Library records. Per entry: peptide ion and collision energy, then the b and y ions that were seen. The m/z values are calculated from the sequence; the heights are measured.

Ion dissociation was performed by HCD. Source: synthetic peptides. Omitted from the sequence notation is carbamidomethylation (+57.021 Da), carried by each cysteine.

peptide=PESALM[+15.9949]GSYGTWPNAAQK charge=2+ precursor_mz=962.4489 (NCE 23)
147.11   5 [y1]
227.10   4 [b2]
275.17   11 [y2]
314.13   5 [b3]
346.21   17 [y3]
385.17   9 [b4]
417.25   5 [y4]
498.26   20 [b5]
531.29   5 [y5]
628.34   100 [y6]
645.29   23 [b6]
789.34   10 [b8]
814.42   26 [y7]
849.40   14 [y16(2+)]
915.47   8 [y8]
952.41   14 [b9]
972.49   40 [y9]
1009.43   5 [b10]
1110.48   8 [b11]
1135.55   18 [y10]
1222.59   10 [y11]
1279.61   38 [y12]
1296.56   39 [b12]
1426.64   18 [y13]
1578.69   4 [b15]

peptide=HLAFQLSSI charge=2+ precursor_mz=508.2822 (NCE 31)
110.07   17 [imm. H]
132.10   40 [y1]
219.13   67 [y2]
251.15   39 [b2]
299.16   27 [b5(2+)]
306.17   9 [y3]
322.19   22 [b3]
355.70   5 [b6(2+)]
399.22   5 [b7(2+)]
469.26   41 [b4]
597.31   100 [b5]
710.40   43 [b6]
797.43   15 [b7]
884.46   6 [b8]

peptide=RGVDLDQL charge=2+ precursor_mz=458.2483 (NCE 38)
132.10   17 [y1]
313.20   7 [b3]
428.23   100 [b4]
541.31   24 [b5]
656.34   58 [b6]
784.39   6 [b7]

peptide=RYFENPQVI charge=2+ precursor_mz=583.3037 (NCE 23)
132.10   7 [y1]
231.17   27 [y2]
355.67   2 [b5(2+)]
404.19   17 [b6(2+)]
456.28   12 [y4]
467.24   2 [b3]
468.22   92 [b7(2+)]
517.76   60 [b8(2+)]
570.32   2 [y5]
596.28   7 [b4]
710.33   83 [b5]
807.38   1 [b6]
935.44   100 [b7]
1034.51   16 [b8]

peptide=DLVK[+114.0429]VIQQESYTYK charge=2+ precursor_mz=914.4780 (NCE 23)
147.11   14 [y1]
229.12   21 [b2]
310.18   21 [y2]
328.19   12 [b3]
411.22   34 [y3]
570.32   31 [b4]
574.29   20 [y4]
661.32   20 [y5]
669.39   42 [b5]
750.89   100 [y11(2+)]
782.48   41 [b6]
790.36   22 [y6]
800.42   59 [y12(2+)]
856.96   10 [y13(2+)]
910.54   26 [b7]
918.42   32 [y7]
1038.59   16 [b8]
1046.48   64 [y8]
1159.56   89 [y9]
1167.64   16 [b9]
1254.67   11 [b10]
1258.63   74 [y10]
1417.73   18 [b11]
1500.77   21 [y11]
1518.78   12 [b12]

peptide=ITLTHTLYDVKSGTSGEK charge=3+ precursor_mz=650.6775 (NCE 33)
147.11   16 [y1]
215.14   40 [b2]
276.16   1 [y2]
333.18   5 [y3]
334.19   6 [b6(2+)]
397.21   21 [y8(2+)]
420.21   7 [y4]
429.27   2 [b4]
446.74   30 [y9(2+)]
504.25   2 [y10(2+)]
521.26   2 [y5]
566.33   8 [b5]
578.28   20 [y6]
585.79   5 [y11(2+)]
642.33   4 [y12(2+)]
665.31   100 [y7]
667.38   11 [b6]
692.85   15 [y13(2+)]
761.38   31 [y14(2+)]
780.46   8 [b7]
793.41   25 [y8]
811.90   25 [y15(2+)]
868.45   19 [y16(2+)]
892.47   17 [y9]
918.97   16 [y17(2+)]
943.52   6 [b8]
1007.50   16 [y10]
1058.55   23 [b9]
1157.62   6 [b10]
1170.56   17 [y11]
1283.65   11 [y12]
1384.70   10 [y13]

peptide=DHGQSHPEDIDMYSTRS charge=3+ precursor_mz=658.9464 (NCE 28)
106.05   4 [y1]
253.09   67 [b2]
310.11   5 [b3]
331.64   12 [b6(2+)]
363.20   4 [y3]
430.18   2 [y7(2+)]
438.17   5 [b4]
444.68   20 [b8(2+)]
450.23   17 [y4]
502.20   36 [b9(2+)]
525.21   5 [b5]
558.74   16 [b10(2+)]
613.29   29 [y5]
616.25   47 [b11(2+)]
657.29   100 [y11(2+)]
662.26   40 [b6]
681.77   9 [b12(2+)]
725.82   4 [y12(2+)]
744.33   27 [y6]
763.30   3 [b13(2+)]
769.33   5 [y13(2+)]
833.36   3 [y14(2+)]
859.36   32 [y7]
861.87   78 [y15(2+)]
972.45   9 [y8]
1087.47   14 [y9]
1216.52   5 [y10]
1313.57   8 [y11]

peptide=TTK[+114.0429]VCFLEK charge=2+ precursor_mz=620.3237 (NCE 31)
147.11   41 [y1]
203.10   23 [b2]
276.16   25 [y2]
389.24   20 [y3]
445.24   29 [b3]
519.28   50 [y7(2+)]
536.31   23 [y4]
569.80   37 [y8(2+)]
696.34   70 [y5]
795.41   100 [y6]
1037.54   72 [y7]

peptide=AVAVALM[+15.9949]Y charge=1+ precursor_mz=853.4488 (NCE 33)
171.11   30 [b2]
242.15   100 [b3]
329.12   78 [y2]
341.22   46 [b4]
412.26   45 [b5]
442.20   27 [y3]
513.24   9 [y4]
525.34   19 [b6]
612.31   5 [y5]
672.37   4 [b7]
683.34   2 [y6]

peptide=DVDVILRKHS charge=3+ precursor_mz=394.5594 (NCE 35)
106.05   23 [y1]
215.10   71 [b2]
243.11   45 [y2]
320.70   10 [y5(2+)]
330.13   5 [b3]
371.20   6 [y3]
377.24   52 [y6(2+)]
426.77   36 [y7(2+)]
484.29   100 [y8(2+)]
527.30   18 [y4]
533.82   4 [y9(2+)]
538.81   2 [b9(2+)]
640.39   48 [y5]
753.47   45 [y6]
852.54   2 [y7]

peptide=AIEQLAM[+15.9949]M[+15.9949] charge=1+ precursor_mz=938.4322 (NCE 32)
166.05   23 [y1]
185.13   31 [b2]
313.09   100 [y2]
314.17   23 [b3]
384.13   51 [y3]
442.23   47 [b4]
497.21   18 [y4]
555.31   22 [b5]
625.27   4 [y5]
626.35   13 [b6]
773.39   2 [b7]

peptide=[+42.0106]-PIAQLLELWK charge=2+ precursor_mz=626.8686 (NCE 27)
147.11   39 [y1]
253.15   100 [b2]
324.19   73 [b3]
333.19   31 [y2]
446.28   15 [y3]
452.25   30 [b4]
565.33   49 [b5]
575.32   50 [y4]
678.42   18 [b6]
688.40   49 [y5]
801.49   43 [y6]
807.46   19 [b7]
920.55   12 [b8]
929.55   49 [y7]
1000.58   76 [y8]
1106.62   5 [b9]
1113.67   13 [y9]

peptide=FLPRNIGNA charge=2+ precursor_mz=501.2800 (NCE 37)
204.10   3 [y2]
261.16   5 [b2]
628.36   4 [b5]
644.35   2 [y6]
741.40   100 [y7]
798.46   6 [b7]
854.48   2 [y8]
912.51   2 [b8]